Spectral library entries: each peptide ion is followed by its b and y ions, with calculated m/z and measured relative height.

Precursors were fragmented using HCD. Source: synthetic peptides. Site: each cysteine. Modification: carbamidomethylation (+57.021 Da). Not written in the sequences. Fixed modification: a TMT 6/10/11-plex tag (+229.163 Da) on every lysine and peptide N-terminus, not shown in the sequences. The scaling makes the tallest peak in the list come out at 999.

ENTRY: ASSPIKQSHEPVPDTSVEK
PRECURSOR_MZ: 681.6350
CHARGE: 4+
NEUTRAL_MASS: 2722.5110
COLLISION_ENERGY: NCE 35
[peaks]
[301.207,60] <b1>, [302.697,10] <y3²⁺>, [376.276,410] <y1>, [388.239,50] <b2>, [465.610,240] <b9³⁺>, [475.271,140] <b3>, [502.777,240] <y7²⁺>, [505.318,789] <y2>
[508.624,799] <b10³⁺>, [521.837,250] <b6²⁺>, [540.975,949] <b11³⁺>, [552.311,20] <y8²⁺>, [573.998,300] <b12³⁺>, [585.866,300] <b7²⁺>, [604.387,350] <y3>, [629.382,639] <b8²⁺>
[644.691,70] <b14³⁺>, [685.408,50] <b5>, [691.419,350] <y4>, [697.911,400] <b9²⁺>, [762.433,909] <b10²⁺>, [792.466,380] <y5>, [810.959,310] <b11²⁺>, [860.493,420] <b12²⁺>
[907.493,240] <y6>, [966.533,40] <b14²⁺>, [1004.546,999] <y7>, [1042.666,20] <b6>, [1103.615,30] <y8>, [1170.725,30] <b7>, [1200.667,90] <y9>, [1257.757,20] <b8>
[1523.858,10] <b10>
END

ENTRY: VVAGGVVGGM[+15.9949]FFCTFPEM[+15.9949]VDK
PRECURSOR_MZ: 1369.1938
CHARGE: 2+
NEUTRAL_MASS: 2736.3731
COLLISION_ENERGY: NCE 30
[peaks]
[329.239,420] <b1>, [376.276,999] <y1>, [428.307,470] <b2>, [491.303,260] <y2>, [499.344,430] <b3>, [556.366,150] <b4>, [590.371,140] <y3>, [613.387,270] <b5>
[712.456,759] <b6>, [737.406,80] <y4>, [811.524,789] <b7>, [868.545,250] <b8>, [925.567,190] <b9>, [963.502,789] <y6>, [1072.602,140] <b10>, [1110.570,180] <y7>
[1211.618,160] <y8>, [1219.671,120] <b11>, [1366.739,120] <b12>, [1371.649,150] <y9>, [1518.717,60] <y10>, [1526.770,50] <b13>, [1627.817,50] <b14>, [1665.785,60] <y11>
[1774.886,90] <b15>, [1926.864,40] <y14>
END

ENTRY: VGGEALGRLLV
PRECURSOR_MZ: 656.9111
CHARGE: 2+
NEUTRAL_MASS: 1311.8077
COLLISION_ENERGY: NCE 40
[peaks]
[118.086,32] <y1>, [231.170,290] <y2>, [329.239,516] <b1>, [386.260,129] <b2>, [443.282,97] <b3>, [485.288,902] <b8²⁺>, [500.355,32] <y4>, [541.830,129] <b9²⁺>
[557.377,97] <y5>, [572.324,548] <b4>, [598.372,193] <b10²⁺>, [643.361,999] <b5>, [670.461,64] <y6>, [741.498,354] <y7>, [756.445,354] <b6>, [813.467,193] <b7>
[870.541,32] <y8>, [927.562,161] <y9>, [984.584,741] <y10>
END

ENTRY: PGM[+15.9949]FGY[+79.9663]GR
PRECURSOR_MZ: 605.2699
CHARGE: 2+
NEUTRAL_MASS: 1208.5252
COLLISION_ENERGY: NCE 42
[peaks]
[175.119,999] <y1>, [232.140,130] <y2>, [327.223,20] <b1>, [384.244,250] <b2>, [475.170,60] <y3>, [531.280,90] <b3>, [532.192,210] <y4>, [678.348,20] <b4>
[679.260,220] <y5>, [735.370,40] <b5>, [1035.421,90] <b7>
END

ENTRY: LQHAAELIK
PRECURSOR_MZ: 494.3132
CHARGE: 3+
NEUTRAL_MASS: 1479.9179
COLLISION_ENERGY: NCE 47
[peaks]
[304.690,410] <b3²⁺>, [340.208,140] <b4²⁺>, [343.254,370] <b1>, [375.727,40] <b5²⁺>, [376.276,320] <y1>, [440.248,20] <b6²⁺>, [471.313,999] <b2>, [489.360,180] <y2>
[602.444,60] <y3>, [608.372,100] <b3>, [679.409,30] <b4>, [731.486,30] <y4>, [750.446,10] <b5>, [802.524,20] <y5>
END

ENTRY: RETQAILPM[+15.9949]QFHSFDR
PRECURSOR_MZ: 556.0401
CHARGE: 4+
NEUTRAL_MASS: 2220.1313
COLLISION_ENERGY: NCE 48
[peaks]
[175.119,689] <y1>, [193.639,30] <b1²⁺>, [258.161,20] <b2²⁺>, [290.146,60] <y2>, [308.684,30] <b3²⁺>, [331.156,100] <y5²⁺>, [372.714,350] <b4²⁺>, [386.271,30] <b1>
[404.690,20] <y6²⁺>, [408.232,999] <b5²⁺>, [437.214,120] <y3>, [464.774,899] <b6²⁺>, [515.314,20] <b2>, [521.316,599] <b7²⁺>, [524.246,400] <y4>, [569.843,60] <b8²⁺>
[616.362,30] <b3>, [661.305,190] <y5>, [744.420,70] <b4>, [808.374,70] <y6>, [815.457,200] <b5>, [928.541,120] <b6>, [936.432,20] <y7>, [1041.625,60] <b7>
END

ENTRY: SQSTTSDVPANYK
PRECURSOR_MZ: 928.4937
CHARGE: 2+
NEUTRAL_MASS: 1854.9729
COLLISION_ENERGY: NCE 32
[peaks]
[317.202,160] <b1>, [376.276,290] <y1>, [445.261,190] <b2>, [532.293,150] <b3>, [539.339,210] <y2>, [633.341,140] <b4>, [653.382,160] <y3>, [724.419,50] <y4>
[734.388,130] <b5>, [821.472,999] <y5>, [920.540,599] <y6>, [936.447,939] <b7>, [1035.516,569] <b8>, [1122.599,100] <y8>, [1132.568,20] <b9>, [1203.605,50] <b10>
[1223.647,80] <y9>, [1317.648,60] <b11>, [1324.695,50] <y10>, [1411.727,70] <y11>, [1480.712,40] <b12>, [1539.785,30] <y12>
END